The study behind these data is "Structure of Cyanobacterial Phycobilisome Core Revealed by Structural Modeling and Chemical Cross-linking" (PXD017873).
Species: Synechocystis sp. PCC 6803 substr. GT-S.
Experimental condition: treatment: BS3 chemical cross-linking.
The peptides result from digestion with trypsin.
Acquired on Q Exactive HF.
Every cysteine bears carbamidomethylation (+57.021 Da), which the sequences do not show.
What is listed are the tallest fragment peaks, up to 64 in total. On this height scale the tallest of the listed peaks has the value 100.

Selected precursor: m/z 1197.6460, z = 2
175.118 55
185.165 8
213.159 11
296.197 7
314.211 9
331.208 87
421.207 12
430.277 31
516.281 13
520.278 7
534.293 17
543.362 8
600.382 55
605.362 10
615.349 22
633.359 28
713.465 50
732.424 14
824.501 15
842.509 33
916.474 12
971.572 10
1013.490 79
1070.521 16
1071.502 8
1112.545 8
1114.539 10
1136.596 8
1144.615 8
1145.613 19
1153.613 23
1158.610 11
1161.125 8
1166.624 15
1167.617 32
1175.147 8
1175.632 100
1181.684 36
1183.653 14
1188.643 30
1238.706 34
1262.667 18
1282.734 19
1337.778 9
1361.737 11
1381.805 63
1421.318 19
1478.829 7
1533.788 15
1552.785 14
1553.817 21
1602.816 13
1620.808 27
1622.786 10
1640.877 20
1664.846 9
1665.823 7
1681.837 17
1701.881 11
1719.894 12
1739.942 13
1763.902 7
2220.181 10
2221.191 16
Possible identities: {"LVTYGVVSGDVTPIEEIGLVGVR, carrying a sodium ion in place of a proton (+21.982 Da) at an undetermined site": "high"}
From protein: Allophycocyanin alpha chain (apcA, Q01951)
Annotation:
y3: 331.208
b10: 1013.490
y13: 1381.805
y6: 600.382
y1: 175.118
y7: 713.465
y11: 1181.684
y8: 842.509
y4: 430.277
precursor-H2O++: 1188.643
b6: 633.359
b6-H2O: 615.349
y12: 1282.734
b16: 1681.837
b5: 534.293
b22 13C: 2221.191
y8-H2O: 824.501
b7: 732.424
b15: 1552.785
b5-H2O: 516.281
internal VTYG: 421.207
b2: 213.159
b22: 2220.181
a6: 605.362
b3: 314.211
y5: 543.362
a2: 185.165
b3-H2O: 296.197